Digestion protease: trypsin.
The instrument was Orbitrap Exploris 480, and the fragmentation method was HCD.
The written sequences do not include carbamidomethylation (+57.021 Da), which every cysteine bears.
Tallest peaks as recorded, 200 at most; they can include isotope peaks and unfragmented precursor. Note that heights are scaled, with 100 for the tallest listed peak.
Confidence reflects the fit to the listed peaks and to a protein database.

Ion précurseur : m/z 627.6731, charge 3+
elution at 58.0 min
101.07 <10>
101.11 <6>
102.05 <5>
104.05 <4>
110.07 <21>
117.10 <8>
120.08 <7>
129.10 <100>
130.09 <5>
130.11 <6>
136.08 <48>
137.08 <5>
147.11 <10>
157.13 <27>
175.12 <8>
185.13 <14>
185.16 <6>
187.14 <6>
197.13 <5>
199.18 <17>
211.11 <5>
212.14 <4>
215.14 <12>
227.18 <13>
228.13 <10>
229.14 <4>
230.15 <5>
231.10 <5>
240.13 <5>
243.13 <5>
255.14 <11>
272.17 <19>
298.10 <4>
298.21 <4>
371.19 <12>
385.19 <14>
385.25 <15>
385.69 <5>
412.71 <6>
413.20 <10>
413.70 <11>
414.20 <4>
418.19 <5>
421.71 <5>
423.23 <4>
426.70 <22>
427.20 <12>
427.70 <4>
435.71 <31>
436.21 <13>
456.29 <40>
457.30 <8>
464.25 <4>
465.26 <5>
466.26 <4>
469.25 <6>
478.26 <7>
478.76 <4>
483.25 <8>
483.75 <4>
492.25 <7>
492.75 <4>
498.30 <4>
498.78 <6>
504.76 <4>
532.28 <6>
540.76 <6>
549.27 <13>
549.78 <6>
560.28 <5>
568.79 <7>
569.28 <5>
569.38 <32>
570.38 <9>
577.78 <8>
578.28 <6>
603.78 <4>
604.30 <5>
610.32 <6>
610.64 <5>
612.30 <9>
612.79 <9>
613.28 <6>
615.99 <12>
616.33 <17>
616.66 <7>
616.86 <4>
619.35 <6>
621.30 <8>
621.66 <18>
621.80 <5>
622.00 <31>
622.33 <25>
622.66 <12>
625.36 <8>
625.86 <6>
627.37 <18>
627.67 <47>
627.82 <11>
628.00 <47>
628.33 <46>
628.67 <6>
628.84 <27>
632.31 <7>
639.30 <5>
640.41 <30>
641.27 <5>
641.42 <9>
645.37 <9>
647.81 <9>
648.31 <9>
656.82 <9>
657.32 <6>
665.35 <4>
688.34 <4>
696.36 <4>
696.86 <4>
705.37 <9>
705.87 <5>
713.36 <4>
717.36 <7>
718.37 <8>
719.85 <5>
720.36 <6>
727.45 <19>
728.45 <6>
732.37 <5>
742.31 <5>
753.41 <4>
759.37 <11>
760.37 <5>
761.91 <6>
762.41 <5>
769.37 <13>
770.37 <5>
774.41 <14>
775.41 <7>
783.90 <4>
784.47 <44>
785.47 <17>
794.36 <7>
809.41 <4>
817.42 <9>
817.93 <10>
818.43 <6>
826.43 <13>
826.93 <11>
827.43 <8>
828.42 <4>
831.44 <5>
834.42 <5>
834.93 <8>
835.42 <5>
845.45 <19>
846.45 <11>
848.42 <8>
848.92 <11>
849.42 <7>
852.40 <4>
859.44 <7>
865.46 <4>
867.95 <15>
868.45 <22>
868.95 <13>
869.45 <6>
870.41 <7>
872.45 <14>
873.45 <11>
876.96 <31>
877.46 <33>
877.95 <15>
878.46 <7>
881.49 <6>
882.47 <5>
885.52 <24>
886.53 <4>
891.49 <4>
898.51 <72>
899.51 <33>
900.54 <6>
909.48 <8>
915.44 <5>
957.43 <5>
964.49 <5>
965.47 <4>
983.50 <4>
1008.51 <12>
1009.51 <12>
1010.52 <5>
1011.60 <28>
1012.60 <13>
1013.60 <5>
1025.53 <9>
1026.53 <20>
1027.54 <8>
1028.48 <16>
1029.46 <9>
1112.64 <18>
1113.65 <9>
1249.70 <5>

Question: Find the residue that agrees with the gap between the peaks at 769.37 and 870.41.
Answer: For a gap of 101.04, the match is threonine (T), with residue mass 101.05.

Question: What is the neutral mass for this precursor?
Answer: Neutral mass = 3 × (m/z − 1.00728) = 1879.997 Da.

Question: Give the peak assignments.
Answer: 175.12 y1, 272.17 y2, 385.25 y3, 456.29 y4, 569.38 y5, 640.41 y6, 727.45 y7, 784.47 y8, 898.51 y9, 1011.60 y10, 1112.64 y11, 1249.70 y12, 625.36 y12^2+, 705.37 y13^2+, 761.91 y14^2+, 826.43 y15^2+, 876.96 y16^2+, 230.15 b2, 632.31 b5, 769.37 b6, 385.19 b6^2+, 870.41 b7, 435.71 b7^2+, 983.50 b8, 492.25 b8^2+, 549.27 b9^2+, 577.78 b10^2+, 621.30 b11^2+, 656.82 b12^2+, 713.36 b13^2+, 255.14 y2-17, 881.49 y9-17, 696.36 y13-18^2+, 817.42 y15-18^2+, 817.93 y15-17^2+, 867.95 y16-18^2+, 868.45 y16-17^2+, 212.14 b2-18, 852.40 b7-18, 426.70 b7-18^2+, 483.25 b8-18^2+, 540.76 b9-17^2+, 569.28 b10-17^2+, 612.30 b11-18^2+, 612.79 b11-17^2+, 647.81 b12-18^2+, 648.31 b12-17^2+, 101.11 a1, 621.66 parent-18^3+, 622.00 parent-17^3+, 187.14 int. TL-28, 197.13 int. TL-18, 215.14 int. TL, 228.13 int. LN, 231.10 int. TE, 243.13 int. EL, 298.10 int. CH, 298.21 int. LAL, 102.05 immonium E, 110.07 immonium H, 385.69 b6^2+ 13C, 436.21 b7^2+ 13C, 457.30 y4 13C, 483.75 b8-18^2+ 13C, 492.75 b8^2+ 13C, 549.78 b9^2+ 13C, 570.38 y5 13C, 578.28 b10^2+ 13C, 621.80 b11^2+ 13C, 622.33 parent-17^3+ 13C, 622.66 parent-17^3+ 13C2, 625.86 y12^2+ 13C, 641.42 y6 13C, 657.32 b12^2+ 13C, 696.86 y13-18^2+ 13C, 705.87 y13^2+ 13C, 728.45 y7 13C, 762.41 y14^2+ 13C, 770.37 b6 13C, 785.47 y8 13C, 818.43 y15-17^2+ 13C, 826.93 y15^2+ 13C, 827.43 y15^2+ 13C2, 868.95 y16-17^2+ 13C, 869.45 y16-17^2+ 13C2, 877.46 y16^2+ 13C, 877.95 y16^2+ 13C2, 878.46 y16^2+ 13C3, 899.51 y9 13C, 1012.60 y10 13C, 1013.60 y10 13C2, 1113.65 y11 13C

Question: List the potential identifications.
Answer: KTELCHTLNGSALALPR
Estimated probability: 99%
Runners-up: none found
Probably mixed in: AIEKADMLYAEIDRNK (3+), giving 147.11 y1, 185.13 b2, 532.28 y4, 628.33 b6, 645.37 y5, 759.37 b7, 774.41 y6, 845.45 y7, 872.45 b8, 1008.51 y8